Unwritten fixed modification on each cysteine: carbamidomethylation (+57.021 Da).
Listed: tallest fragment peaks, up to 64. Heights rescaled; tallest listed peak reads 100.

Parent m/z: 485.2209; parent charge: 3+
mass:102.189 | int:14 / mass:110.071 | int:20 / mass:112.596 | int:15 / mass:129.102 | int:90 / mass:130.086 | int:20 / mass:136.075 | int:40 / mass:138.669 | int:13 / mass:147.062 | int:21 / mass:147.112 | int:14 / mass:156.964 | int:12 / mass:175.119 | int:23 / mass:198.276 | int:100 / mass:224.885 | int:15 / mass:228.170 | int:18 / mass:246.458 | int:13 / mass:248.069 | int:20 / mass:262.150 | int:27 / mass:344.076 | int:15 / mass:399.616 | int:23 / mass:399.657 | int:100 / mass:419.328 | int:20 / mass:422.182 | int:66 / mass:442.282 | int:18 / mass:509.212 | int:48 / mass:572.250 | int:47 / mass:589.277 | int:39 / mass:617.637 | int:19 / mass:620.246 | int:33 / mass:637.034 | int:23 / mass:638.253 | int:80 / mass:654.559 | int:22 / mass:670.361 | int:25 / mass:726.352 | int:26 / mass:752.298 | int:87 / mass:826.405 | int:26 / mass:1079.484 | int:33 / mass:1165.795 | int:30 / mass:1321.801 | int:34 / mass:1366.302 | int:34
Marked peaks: y1 175.119; y2 262.150; y3 422.182; y4 509.212; y5 638.253; y6 752.298; b2 228.170; b5 589.277; y5-H2O 620.246; b5-NH3 572.250
Ranking:
1. KVCSNLNESCSR, probability 99%
Modified residues: only the fixed ones
Calculated mass: 1452.6449 Da
Precursor mass error: -2.8 ppm
Matched intensity: 35%
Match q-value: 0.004
From protein: Hypothetical Schistosoma spp. protein UPF0506 (A0A3Q0KNE4)
Species: Schistosoma mansoni
Measured neutral mass: 1452.641 Da
Specificity: one end was not made by the enzyme

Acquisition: Species sampled: Schistosoma mansoni. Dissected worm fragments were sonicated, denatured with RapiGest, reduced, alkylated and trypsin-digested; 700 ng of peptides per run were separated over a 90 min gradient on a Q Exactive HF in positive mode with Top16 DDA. Recorded for this sample: material: esophageal fragment of adult worm; time: adult, 45 days after mouse infection. Proteins were subjected to digestion with trypsin. MS used: Q Exactive HF.